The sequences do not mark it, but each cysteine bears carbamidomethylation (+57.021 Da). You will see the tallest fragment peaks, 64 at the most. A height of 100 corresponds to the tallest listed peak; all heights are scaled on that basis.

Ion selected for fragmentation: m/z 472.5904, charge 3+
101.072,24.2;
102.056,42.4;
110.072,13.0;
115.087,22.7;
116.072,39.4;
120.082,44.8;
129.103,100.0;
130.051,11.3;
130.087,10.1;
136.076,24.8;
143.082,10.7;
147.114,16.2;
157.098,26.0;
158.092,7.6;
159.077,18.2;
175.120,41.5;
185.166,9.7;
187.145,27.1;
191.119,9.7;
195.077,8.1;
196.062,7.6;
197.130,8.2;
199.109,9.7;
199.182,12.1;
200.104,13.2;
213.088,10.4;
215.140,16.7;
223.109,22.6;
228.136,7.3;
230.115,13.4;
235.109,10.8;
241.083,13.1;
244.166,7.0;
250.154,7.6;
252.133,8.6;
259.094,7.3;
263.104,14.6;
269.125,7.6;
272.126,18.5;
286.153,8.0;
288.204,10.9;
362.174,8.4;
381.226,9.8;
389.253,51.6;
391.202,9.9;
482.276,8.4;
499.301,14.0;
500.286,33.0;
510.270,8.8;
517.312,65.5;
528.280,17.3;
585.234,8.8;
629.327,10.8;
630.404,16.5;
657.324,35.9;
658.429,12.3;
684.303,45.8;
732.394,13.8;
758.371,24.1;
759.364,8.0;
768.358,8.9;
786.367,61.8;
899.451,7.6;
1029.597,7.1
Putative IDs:
* ERLEEELQTIR (99%)
PTMs: none; Calculated monoisotopic mass: 1414.7416 Da; Precursor mass error: +5.5 ppm; Intensity explained: 41%; Protein match: Ketol-acid reductoisomerase, mitochondrial (ILV5, A0A1D8PPG7); Location: 371-381; Order taken from the database: E1-R2, L3-E4
Identified fragments: y4 = 517.312 | b6 = 786.367 | y3 = 389.253 | a1 = 102.056 | y1 = 175.120 | b5 = 657.324 | y4-NH3 = 500.286 | imm. Q = 101.072 | a6 = 758.371 | b4 = 528.280 | y4-H2O = 499.301 | y2 = 288.204 | a5 = 629.327 | b3-H2O = 381.226 | b3-H2O++ = 191.119 | b6-H2O = 768.358 | b4-H2O = 510.270 | b2 = 286.153 | y4-H2O++ = 250.154 | b7 = 899.451 | b2-NH3 = 269.125 | y1-NH3 = 158.092

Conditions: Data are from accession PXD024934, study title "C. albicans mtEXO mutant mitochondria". Origin (species): Candida albicans. Recorded for this sample: material: isolated mitochondria; extract: FASP trypsin digest. Digested with trypsin. Data were collected with HCD fragmentation on LTQ Orbitrap Elite.